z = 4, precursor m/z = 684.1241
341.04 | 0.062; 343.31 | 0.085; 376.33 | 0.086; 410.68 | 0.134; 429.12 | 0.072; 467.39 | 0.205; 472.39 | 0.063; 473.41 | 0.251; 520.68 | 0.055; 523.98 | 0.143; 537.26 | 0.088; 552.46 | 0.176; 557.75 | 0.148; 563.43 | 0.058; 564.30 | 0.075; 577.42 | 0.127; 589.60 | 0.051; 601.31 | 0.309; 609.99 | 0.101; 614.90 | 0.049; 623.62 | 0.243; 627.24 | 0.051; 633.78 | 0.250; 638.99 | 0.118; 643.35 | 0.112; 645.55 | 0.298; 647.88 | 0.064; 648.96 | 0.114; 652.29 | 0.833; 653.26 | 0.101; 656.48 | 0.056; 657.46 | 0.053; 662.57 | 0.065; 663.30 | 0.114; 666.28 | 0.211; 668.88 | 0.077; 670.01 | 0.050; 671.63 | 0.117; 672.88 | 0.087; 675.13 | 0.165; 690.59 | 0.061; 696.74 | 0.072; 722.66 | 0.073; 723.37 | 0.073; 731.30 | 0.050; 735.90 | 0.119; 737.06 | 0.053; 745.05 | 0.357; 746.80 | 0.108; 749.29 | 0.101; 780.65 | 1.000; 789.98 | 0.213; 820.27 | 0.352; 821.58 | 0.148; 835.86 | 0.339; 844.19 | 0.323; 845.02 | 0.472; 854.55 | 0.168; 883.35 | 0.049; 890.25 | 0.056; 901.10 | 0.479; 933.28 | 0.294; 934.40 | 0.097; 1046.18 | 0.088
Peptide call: [+229.1629]-GSYPDAILQAQAADK[+229.1629]IHSSFR
Probability correct: 0.99
Modifications: a TMT 6/10/11-plex tag on the N-terminus and a TMT 6/10/11-plex tag on K15 | Precursor mass error: +0.8 ppm | Intensity explained: 42% | From protein: Plasminogen activator inhibitor 2 (SERPINB2, P05120) | Organism: Homo sapiens | Observed mass: 2732.467 Da | Residues whose order the peaks leave open: G1-Y3, P4-D5, Q11-A12, K15-H17, S18-R21
Labelled peaks:
y12+++	520.68
b3	537.26
y7++	552.46
y14+++	601.31
y8++	609.99
b10++	623.62
y9++	645.55
b5-H2O	731.30
y11++	745.05
b17+++	746.80
b5	749.29
y12++	780.65
b6	820.27
y13++	844.19
y14++	901.10
b7	933.28
b7 13C	934.40

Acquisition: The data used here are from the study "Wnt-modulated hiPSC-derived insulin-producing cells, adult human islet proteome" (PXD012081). This sample is of Homo sapiens origin. Sample details: run type: fraction series; material: hiPSC-derived pancreatic endocrine cells and adult pancreatic islets (mixed in TMT pool); extract: basic pH reversed-phase peptide fraction. The protease here was trypsin. Which instrument and fragmentation? Orbitrap Fusion and CID. Fragments were measured at unit resolution, so match them within 0.5 m/z.